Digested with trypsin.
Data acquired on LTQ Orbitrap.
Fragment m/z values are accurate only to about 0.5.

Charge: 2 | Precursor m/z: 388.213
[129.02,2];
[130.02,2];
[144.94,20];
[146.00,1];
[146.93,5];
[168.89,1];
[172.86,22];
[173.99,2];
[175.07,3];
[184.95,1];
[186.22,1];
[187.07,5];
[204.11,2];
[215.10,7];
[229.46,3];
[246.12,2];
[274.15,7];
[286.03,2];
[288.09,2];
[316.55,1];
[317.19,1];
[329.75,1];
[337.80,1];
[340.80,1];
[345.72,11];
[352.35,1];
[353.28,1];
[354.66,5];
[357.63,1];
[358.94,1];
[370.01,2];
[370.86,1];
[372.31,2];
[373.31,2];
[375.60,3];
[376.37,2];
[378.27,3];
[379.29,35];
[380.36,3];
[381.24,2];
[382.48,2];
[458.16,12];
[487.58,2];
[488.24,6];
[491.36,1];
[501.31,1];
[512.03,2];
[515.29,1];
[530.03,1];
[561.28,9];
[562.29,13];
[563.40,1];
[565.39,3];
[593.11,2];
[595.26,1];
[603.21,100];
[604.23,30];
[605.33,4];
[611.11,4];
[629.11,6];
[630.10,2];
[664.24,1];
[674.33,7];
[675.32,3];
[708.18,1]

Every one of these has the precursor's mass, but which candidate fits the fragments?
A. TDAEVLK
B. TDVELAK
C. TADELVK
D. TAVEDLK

Chosen: C (TADELVK). Matches among the b and y ions: 7 for A, 5 for B, 11 for C and 7 for D.

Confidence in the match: 0.99
Peaks accounted for: 146.93 -> y1 | 488.24 -> y4 | 603.21 -> y5 | 674.33 -> y6 | 172.86 -> b2 | 288.09 -> b3 | 629.11 -> b6 | 129.02 -> y1-H2O | 130.02 -> y1-NH3 | 611.11 -> b6-H2O | 144.94 -> a2 | 379.29 -> prec-H2O 2+ | 604.23 -> y5 isotope | 630.10 -> b6 isotope | 675.32 -> y6 isotope